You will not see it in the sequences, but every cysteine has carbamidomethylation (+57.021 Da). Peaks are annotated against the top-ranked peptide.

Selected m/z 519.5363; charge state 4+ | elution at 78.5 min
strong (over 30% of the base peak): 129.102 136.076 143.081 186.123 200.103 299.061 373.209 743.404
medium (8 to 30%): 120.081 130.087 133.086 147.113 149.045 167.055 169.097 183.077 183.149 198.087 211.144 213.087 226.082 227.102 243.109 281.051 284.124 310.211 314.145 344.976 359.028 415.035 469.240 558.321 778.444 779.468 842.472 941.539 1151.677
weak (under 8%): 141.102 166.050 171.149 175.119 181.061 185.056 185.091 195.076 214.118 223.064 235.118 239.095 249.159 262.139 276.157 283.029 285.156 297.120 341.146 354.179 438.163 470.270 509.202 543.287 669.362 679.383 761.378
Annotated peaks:
129.102: y1-H2O
130.087: y1-NH3
143.081: b2
147.113: y1
186.123: a3
214.118: b3
243.109: int GQG
276.157: y2
284.124: int PDA
285.156: int VGQ
310.211: int PLV
314.145: int AQN
341.146: int PDAG
373.209: y3
469.240: int PDAGK
558.321: y5
669.362: y6-NH3
743.404: y7
842.472: y8
941.539: y9
1151.677: y11
Best match: AAAQNPDAGKPLVVGQGKPEK (99%)
Modified residues: none | Chemical formula: C90H151N27O29 | Matched intensity: 43% | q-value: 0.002 | Measured neutral mass: 2074.116 Da | Residues the ladder does not order: Q4-K10, P11-L12, G15-Q16, G17-K18

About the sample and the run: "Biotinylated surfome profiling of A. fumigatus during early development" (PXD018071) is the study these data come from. The origin of the sample is Aspergillus fumigatus CEA10. The sample: strain: CEA10; extract: SDS buffer extract. The protein sample was treated with trypsin for digestion. Spectra from Q Exactive HF.